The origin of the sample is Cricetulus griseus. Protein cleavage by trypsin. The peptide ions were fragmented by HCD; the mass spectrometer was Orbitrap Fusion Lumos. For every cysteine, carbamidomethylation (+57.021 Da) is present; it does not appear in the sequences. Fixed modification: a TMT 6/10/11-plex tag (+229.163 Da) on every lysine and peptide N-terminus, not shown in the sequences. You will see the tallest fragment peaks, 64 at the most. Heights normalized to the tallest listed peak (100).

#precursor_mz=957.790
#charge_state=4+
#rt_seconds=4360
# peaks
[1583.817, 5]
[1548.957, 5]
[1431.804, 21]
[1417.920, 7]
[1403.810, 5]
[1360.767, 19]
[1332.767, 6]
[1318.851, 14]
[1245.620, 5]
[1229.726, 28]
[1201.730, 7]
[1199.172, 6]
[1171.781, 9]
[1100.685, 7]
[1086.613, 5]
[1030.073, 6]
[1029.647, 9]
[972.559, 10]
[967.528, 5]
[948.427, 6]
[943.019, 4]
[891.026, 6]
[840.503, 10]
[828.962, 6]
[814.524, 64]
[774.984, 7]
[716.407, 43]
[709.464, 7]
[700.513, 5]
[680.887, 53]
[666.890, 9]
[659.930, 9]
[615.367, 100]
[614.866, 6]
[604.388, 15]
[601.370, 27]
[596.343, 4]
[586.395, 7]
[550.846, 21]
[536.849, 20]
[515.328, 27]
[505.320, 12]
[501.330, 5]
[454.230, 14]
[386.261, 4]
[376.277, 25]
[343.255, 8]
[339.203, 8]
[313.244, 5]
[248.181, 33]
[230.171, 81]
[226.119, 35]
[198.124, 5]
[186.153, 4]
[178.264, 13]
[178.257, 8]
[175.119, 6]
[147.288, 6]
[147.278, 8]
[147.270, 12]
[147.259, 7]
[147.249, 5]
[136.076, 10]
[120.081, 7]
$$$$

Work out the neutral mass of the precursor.
The value is 3827.131 Da, the product of (m/z − 1.00728) and 4.

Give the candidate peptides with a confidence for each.
LKGGTNAEMAPQIDYTMMVFKPIVEK
P(correct): 99%

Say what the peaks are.
immonium F = 120.081 | immonium Y = 136.076 | int PQ-CO = 198.124 | int PQ = 226.119 | cleaved tag = 230.171 | int PQI = 339.203 | b1 = 343.255 | y1 = 376.277 | int PQID = 454.230 | y2 = 505.320 | b6²⁺ = 515.328 | b7²⁺ = 550.846 | y6²⁺ = 586.395 | y3 = 604.388 | b8²⁺ = 615.367 | y7²⁺ = 659.930 | b9²⁺ = 680.887 | b2 = 700.513 | y8²⁺ = 709.464 | b10²⁺ = 716.407 | y9²⁺ = 774.984 | y5 = 814.524 | b12²⁺ = 828.962 | y10²⁺ = 840.503 | y11²⁺ = 891.026 | b14²⁺ = 943.019 | y12²⁺ = 972.559 | b6 = 1029.647 | y13²⁺ = 1030.073 | y14²⁺ = 1086.613 | b7 = 1100.685 | y6 = 1171.781 | y16²⁺ = 1199.172 | a8 = 1201.730 | b8 = 1229.726 | y7 = 1318.851 | a9 = 1332.767 | b9 = 1360.767 | a10 = 1403.810 | y8 = 1417.920 | b10 = 1431.804 | y9 = 1548.957

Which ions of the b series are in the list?
b1, b2, b6, b7, b8, b9, b10, b12 and b14.

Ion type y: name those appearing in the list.
y1, y2, y3, y5, y6, y7, y8, y9, y10, y11, y12, y13, y14 and y16.

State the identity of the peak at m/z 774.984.
m/z 774.984 is due to y9²⁺, that is, the last 9 residues (MVFKPIVEK), charge 2+.

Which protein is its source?
RNA 3'-terminal phosphate cyclase (LOC100760159, A0A9J7F9S2), residues 121 to 146 (not unique: other genes encoding it, 1).